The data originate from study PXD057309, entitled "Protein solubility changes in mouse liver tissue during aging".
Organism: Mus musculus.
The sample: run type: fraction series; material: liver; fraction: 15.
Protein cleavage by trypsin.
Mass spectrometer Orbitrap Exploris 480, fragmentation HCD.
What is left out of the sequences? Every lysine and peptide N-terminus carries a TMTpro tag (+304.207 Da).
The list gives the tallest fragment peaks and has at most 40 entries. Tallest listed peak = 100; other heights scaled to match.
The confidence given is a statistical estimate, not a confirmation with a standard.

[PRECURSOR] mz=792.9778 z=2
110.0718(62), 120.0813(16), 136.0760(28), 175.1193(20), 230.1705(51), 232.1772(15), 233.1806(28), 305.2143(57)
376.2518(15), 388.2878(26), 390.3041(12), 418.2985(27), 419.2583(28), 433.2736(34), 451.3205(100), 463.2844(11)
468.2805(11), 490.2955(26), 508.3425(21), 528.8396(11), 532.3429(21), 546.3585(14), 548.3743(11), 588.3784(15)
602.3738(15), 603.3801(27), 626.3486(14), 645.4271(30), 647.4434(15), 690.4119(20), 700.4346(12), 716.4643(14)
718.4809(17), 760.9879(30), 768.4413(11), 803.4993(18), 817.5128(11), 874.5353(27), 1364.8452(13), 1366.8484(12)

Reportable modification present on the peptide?
No, none to report.

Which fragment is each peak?
451.3205 y1
768.4413 y3
433.2736 b1
532.3429 b2
645.4271 b3
716.4643 b4
817.5128 b5
305.2143 tag ion

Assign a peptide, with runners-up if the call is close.
QVLATWMK
Chance of being right: 99%

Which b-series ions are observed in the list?
b1, b2, b3, b4 and b5.